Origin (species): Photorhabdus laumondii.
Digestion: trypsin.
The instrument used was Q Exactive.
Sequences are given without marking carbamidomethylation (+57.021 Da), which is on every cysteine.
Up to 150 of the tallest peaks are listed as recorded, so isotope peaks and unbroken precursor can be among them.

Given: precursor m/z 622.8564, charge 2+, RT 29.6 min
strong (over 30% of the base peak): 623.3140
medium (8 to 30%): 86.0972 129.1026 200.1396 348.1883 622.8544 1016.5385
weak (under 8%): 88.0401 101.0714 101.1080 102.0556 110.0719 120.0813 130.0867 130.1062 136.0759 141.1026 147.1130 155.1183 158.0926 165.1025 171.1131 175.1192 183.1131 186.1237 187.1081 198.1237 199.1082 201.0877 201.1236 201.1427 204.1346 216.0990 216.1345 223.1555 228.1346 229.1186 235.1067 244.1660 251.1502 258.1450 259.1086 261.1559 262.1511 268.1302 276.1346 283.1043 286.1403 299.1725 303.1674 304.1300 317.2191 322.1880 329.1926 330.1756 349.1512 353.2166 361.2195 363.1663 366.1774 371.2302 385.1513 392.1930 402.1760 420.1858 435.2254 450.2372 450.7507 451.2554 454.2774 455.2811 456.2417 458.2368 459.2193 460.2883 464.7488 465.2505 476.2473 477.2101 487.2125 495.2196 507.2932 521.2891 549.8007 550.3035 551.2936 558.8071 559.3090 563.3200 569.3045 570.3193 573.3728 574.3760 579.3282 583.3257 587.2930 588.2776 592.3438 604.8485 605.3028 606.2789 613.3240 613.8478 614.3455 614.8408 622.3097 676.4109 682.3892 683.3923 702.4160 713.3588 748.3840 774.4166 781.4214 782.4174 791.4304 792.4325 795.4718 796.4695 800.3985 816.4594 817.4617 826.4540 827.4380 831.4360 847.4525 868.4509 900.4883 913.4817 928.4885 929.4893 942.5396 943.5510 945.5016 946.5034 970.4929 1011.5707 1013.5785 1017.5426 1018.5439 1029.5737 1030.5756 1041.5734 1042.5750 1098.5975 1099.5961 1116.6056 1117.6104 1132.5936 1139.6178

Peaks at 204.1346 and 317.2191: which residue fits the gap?
The spacing comes out at 113.0845. That corresponds to leucine or isoleucine (L/I), residue mass 113.0841.

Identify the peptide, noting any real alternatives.
#1 KSSFLLDHLGK (confidence 99%)

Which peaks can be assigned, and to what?
348.1883: int SFL; 129.1026: y1-H2O; 622.8544: precursor^2; 86.0972: Imm-L/I; 204.1346: y2; 1116.6056: y10; 120.0813: Imm-F; 454.2774: y4; 110.0719: Imm-H; 147.1130: y1; 1029.5737: y9; 614.3455: precursor-NH3^2; 317.2191: y3; 613.8478: precursor-H2O^2; 1117.6104: y10 M+1; 286.1403: b3-NH3; 682.3892: y6; 464.7488: b8^2; 795.4718: y7; 928.4885: b8; 569.3045: y5; 186.1237: y2-H2O; 791.4304: b7; 101.1080: a1; 216.1345: b2; 1041.5734: b9; 1098.5975: b10; 199.1082: b2-NH3; 198.1237: b2-H2O; 942.5396: y8; 366.1774: int LDH; 1030.5756: y9 M+1; 130.0867: y1-NH3; 465.2505: b8^2 M+1; 558.8071: y10^2; 929.4893: b8 M+1; 1042.5750: b9 M+1; 549.8007: b10^2; 614.8408: precursor-NH3^2 M+1; 88.0401: Imm-D; 796.4695: y7 M+1; 1099.5961: b10 M+1; 683.3923: y6 M+1; 455.2811: y4 M+1; 130.1062: y1-H2O M+1; 943.5510: y8 M+1; 559.3090: y10^2 M+1; 792.4325: b7 M+1; 563.3200: b5; 550.3035: b10^2 M+1; 303.1674: b3; 1011.5707: y9-H2O; 450.2372: b4; 1013.5785: a9; 187.1081: y2-NH3; 435.2254: int SSFL; 521.2891: b9^2; 551.2936: y5-H2O; 900.4883: a8
Probably mixed in: NIAENELVVSR, charge 2, m/z 622.34; its peaks: 175.1192: y1; 228.1346: b2; 262.1511: y2; 299.1725: b3; 361.2195: y3; 460.2883: y4; 573.3728: y5; 702.4160: y6; 816.4594: y7; 945.5016: y8; 1016.5385: y9